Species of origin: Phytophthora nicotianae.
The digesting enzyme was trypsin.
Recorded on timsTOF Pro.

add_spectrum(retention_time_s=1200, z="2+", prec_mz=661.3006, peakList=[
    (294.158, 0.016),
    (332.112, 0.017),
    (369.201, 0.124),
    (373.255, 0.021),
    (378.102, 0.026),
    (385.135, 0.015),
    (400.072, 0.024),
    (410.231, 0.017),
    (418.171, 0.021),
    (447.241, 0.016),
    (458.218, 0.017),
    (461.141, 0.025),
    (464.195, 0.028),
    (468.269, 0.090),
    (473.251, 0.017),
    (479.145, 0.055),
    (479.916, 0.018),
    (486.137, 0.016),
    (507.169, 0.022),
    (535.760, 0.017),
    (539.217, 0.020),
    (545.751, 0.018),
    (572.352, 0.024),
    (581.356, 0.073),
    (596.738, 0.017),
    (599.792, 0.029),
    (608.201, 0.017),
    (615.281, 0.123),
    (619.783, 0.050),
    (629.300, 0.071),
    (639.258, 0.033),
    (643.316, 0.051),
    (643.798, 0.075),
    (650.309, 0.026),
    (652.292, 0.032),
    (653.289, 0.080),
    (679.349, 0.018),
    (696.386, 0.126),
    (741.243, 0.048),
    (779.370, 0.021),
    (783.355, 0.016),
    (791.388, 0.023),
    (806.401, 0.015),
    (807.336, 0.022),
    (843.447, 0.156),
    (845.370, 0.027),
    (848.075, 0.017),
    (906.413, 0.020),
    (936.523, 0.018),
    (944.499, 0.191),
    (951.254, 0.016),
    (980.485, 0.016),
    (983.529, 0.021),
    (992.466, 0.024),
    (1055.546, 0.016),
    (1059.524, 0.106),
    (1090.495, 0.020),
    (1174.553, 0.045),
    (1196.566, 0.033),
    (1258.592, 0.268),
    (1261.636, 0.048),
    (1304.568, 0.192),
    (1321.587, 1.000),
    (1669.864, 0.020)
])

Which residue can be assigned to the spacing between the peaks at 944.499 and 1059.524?
For a gap of 115.025, the match is aspartate (D), with residue mass 115.027.

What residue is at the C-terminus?
Arginine, R.

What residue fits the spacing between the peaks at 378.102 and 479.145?
Gap: 101.043 | Match: threonine (T) | Residue mass: 101.048

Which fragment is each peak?
369.201  y3 +GHR
468.269  y4 +V
581.356  y5 +L
696.386  y6 +D
843.447  y7 +F
944.499  y8 +T
1059.524  y9 +D
1174.553  y10 +D
378.102  b3 +M[+15.9949]DD
479.145  b4 +T
741.243  b6 +FD
679.349  y6-NH3
461.141  b4-H2O
608.201  b5-H2O
629.300  precursor-CH4SO^2
652.292  precursor-H2O^2
1321.587  precursor
294.158  internal VGH
332.112  internal DDT

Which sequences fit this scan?
M[+15.9949]DDTFDLVGHR 99%

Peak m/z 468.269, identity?
That's y4 at m/z 468.269, in other words the last 4 residues (VGHR), charge 1+.